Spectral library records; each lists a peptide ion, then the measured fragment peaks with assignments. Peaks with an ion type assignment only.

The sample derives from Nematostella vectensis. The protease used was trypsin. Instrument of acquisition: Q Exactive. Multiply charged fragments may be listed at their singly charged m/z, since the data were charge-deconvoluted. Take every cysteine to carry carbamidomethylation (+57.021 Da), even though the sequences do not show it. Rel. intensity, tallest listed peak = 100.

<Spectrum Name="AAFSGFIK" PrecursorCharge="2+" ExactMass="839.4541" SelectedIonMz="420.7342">
<mz>84.081 86.097 115.087 120.081 129.102 130.086 143.082 147.113 205.096 235.108 260.197 274.120 290.148 292.128 405.211 407.267 439.197 464.287 551.318 680.370 698.386</mz>
<intensity>4 32 100 67 6 2 35 11 1 2 12 4 1 13 2 2 6 8 27 1 25</intensity>
<assignment>"imm(K-NH3)" "imm(L/I)" "a2" "imm(F)" "y1-H2O" "y1-NH3" "b2" "y1" "internal GF" "internal FS" "y2" "internal FSG-H2O" "b3" "internal FSG" "internal SGFI" "y3" "internal FSGF" "y4" "y5" "y6-H2O" "y6"</assignment>
</Spectrum>
Probability correct: 99%

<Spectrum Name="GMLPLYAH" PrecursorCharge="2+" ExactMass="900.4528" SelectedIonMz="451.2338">
<mz>70.066 86.097 104.053 110.072 136.076 156.077 161.074 183.149 189.069 211.144 227.114 235.107 302.153 374.209 390.177 445.245 503.264 600.314</mz>
<intensity>29 100 4 5 10 25 24 11 33 9 16 2 1 8 12 8 6 52</intensity>
<assignment>"imm(P)" "imm(L/I)" "imm(M)" "imm(H)" "imm(Y)" "y1" "a2" "internal LP-CO" "b2" "internal LP" "y2" "internal YA" "b3" "internal PLY" "y3" "internal PLYA" "y4" "y5"</assignment>
</Spectrum>
Probability correct: 99%